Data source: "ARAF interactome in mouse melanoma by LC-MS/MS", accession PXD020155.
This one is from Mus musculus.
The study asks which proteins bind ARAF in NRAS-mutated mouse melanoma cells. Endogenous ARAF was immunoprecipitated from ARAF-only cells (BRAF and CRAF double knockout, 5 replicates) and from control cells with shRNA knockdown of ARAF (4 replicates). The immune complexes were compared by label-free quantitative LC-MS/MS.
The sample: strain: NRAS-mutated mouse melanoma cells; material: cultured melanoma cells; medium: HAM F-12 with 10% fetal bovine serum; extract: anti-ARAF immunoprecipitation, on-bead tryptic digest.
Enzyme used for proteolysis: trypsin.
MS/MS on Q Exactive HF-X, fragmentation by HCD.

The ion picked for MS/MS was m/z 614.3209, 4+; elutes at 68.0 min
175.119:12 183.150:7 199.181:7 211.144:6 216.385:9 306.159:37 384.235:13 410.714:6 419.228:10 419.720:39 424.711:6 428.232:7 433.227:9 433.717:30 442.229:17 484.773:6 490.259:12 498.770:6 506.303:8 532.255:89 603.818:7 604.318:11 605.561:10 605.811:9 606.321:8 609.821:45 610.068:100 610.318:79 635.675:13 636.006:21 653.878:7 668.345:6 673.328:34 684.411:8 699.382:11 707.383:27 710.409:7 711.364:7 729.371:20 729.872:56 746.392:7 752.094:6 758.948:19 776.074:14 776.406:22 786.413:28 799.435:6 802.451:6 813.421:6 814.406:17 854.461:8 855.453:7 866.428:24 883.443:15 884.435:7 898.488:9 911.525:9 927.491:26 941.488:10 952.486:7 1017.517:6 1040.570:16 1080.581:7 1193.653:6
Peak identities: 175.119 y1+, 306.159 y2+, 384.235 internal-GGLR, 433.227 b8-H2O++, 433.717 b8-NH3++, 442.229 b8++, 490.259 b9-NH3++, 498.770 b9++, 532.255 y4+, 603.818 b11-H2O++, 604.318 b11-NH3++, 609.821 prec-H2O++++, 610.068 prec-NH3++++, 610.318 prec-NH3++++ 13C, 668.345 b12-NH3++, 673.328 y11++, 729.371 b7-NH3+, 729.872 y12++, 746.392 b7+, 776.074 y20+++, 776.406 y20+++ 13C, 786.413 y13++, 866.428 b8-NH3+
Potential peptides:
  QGGLRFSHLLDQVSRIDPEMR: 90%
Modifications: none | Formula: C105H172N34O32S | Theoretical neutral mass: 2453.2598 Da | Mass error: -2.1 ppm | Cleavages seen: 8 of 20 | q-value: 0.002 | Stretches of unproven order: G2-S7, D11-D17, P18-E19